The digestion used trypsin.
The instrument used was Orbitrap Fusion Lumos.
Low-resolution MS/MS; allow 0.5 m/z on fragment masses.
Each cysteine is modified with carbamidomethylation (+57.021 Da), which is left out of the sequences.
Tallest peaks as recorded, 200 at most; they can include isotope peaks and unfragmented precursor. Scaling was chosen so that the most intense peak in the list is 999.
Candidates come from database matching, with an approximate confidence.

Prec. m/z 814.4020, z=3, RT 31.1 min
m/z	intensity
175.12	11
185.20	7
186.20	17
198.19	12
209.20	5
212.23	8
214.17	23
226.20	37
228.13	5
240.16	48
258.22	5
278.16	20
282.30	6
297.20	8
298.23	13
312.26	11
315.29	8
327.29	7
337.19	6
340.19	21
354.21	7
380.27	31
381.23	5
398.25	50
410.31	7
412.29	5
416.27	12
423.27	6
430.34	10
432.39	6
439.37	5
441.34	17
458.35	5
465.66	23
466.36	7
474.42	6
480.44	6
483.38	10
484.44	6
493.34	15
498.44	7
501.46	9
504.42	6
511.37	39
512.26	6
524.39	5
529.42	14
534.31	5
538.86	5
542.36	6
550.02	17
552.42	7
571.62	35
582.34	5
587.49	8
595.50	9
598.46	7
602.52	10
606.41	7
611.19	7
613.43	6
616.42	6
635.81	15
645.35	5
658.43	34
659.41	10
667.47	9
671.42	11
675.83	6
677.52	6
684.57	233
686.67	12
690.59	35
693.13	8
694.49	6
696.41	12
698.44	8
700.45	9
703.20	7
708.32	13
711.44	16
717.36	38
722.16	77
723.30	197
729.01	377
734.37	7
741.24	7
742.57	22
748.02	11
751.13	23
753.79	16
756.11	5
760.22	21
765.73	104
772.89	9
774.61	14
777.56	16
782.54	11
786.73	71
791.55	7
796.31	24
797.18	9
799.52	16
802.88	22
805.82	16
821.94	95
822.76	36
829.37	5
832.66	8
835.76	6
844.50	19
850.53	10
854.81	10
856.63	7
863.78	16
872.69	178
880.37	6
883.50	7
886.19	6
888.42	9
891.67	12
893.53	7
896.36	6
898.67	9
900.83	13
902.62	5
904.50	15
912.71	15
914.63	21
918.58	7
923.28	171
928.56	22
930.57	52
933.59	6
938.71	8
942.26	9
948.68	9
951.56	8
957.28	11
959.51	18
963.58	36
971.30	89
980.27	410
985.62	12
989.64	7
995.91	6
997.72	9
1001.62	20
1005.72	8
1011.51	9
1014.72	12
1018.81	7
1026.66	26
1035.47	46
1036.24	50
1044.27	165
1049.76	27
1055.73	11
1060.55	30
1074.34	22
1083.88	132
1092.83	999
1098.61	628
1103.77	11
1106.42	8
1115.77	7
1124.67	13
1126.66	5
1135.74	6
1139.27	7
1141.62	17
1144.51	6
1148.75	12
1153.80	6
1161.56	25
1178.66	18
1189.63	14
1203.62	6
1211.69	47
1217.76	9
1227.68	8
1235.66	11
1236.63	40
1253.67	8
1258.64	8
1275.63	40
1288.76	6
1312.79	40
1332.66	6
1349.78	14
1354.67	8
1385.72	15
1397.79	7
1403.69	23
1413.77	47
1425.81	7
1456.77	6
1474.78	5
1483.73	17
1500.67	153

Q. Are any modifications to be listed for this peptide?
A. Modified: yes (acetylation on the N-terminus).

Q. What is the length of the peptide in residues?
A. 22 amino acid residues.

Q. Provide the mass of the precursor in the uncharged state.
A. A neutral mass of 2440.184 Da follows from (m/z − 1.00728) × 3.

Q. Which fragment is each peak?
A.
mz,ion
684.57,y6
928.56,y8 +ED
571.62,y10^2 +GR
722.16,y13^2 +ATE
786.73,y14^2 +E
872.69,y16^2 +TA
923.28,y17^2 +T
980.27,y18^2 +N
1044.27,y19^2 +Q
1092.83,y20^2 +P
729.01,y20^3
240.16,b2-H2O
765.73,y21-H2O^3 or y21-NH3^3
821.94,y15^2 or b15^2
971.30,y18-H2O^2 or a9

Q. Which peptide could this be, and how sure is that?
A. [Acetyl]-SQPQNTTAEATEGREDPILSVR (very high, 99%)

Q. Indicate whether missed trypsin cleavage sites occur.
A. Missed after R14; count 1.